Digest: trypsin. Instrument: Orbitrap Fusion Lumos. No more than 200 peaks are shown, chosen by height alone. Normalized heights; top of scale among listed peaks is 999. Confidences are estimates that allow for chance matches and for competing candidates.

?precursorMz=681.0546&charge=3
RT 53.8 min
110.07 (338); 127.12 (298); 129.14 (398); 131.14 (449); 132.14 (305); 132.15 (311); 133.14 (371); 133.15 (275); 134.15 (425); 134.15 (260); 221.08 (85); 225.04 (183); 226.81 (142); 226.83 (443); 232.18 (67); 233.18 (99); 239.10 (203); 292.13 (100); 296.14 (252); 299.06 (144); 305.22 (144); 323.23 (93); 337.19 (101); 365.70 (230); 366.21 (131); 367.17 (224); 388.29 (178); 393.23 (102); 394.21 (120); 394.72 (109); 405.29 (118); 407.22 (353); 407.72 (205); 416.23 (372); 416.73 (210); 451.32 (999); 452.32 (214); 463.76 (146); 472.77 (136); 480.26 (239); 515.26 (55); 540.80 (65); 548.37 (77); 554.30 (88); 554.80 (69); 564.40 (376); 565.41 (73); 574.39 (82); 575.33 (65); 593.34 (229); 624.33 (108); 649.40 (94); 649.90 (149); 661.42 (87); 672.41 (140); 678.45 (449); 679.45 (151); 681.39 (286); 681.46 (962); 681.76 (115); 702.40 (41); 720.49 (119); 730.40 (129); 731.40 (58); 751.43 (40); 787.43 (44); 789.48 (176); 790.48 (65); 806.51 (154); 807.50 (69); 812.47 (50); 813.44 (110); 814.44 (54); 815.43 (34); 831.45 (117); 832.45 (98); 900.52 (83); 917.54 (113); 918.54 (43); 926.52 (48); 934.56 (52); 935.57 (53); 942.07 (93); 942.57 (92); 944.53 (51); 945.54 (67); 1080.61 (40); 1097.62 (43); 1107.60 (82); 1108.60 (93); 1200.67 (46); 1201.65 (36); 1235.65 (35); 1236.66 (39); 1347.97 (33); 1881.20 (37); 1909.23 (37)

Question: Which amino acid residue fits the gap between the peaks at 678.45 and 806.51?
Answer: The peaks are 128.06 apart, matching glutamine (Q) with residue mass 128.06.

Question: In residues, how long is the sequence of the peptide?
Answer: 15 residues long.

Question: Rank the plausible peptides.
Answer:
1. TGHALLHTLYQQNLK[TMTpro] 99%

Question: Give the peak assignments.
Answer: y1 (451.32), y2 (564.40), y3 (678.45), y4 (806.51), y5 (934.56), y6 (1097.62), b3 (296.14), b4 (367.17), b5 (480.26), b6 (593.34), b7 (730.40), b7 2+ (365.70), b8 (831.45), b8 2+ (416.23), b9 (944.53), b9 2+ (472.77), b10 (1107.60), b10 2+ (554.30), b11 (1235.65), y3-NH3 (661.42), y4-NH3 (789.48), y5-NH3 (917.54), y6-NH3 (1080.61), y6-NH3 2+ (540.80), b6-H2O (575.33), b8-H2O (813.44), b8-H2O 2+ (407.22), b9-H2O (926.52), b9-H2O 2+ (463.76), a7 (702.40), int YQ (292.13), int HTLY (515.26), imm(H) (110.07), tag ion (305.22), reporter ion (127.12), reporter ion (129.14), reporter ion (131.14), reporter ion (132.14), reporter ion (132.15), reporter ion (133.14), reporter ion (133.15), reporter ion (134.15), reporter ion (134.15), b7 2+ isotope (366.21), b8-H2O 2+ isotope (407.72), b8 2+ isotope (416.73), y1 isotope (452.32), b10 2+ isotope (554.80), y2 isotope (565.41), y3 isotope (679.45), b7 isotope (731.40), y4-NH3 isotope (790.48), b8-H2O isotope (814.44), b8 isotope (832.45), y5-NH3 isotope (918.54), y5 isotope (935.57), b10 isotope (1108.60), b11 isotope (1236.66)

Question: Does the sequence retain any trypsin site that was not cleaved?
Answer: None present.

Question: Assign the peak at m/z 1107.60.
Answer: m/z: 1107.60 | Ion: b10 | Description: the first 10 residues (TGHALLHTLY), charge 1+

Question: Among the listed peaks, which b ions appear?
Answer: b3, b4, b5, b6, b7, b8, b9, b10 and b11.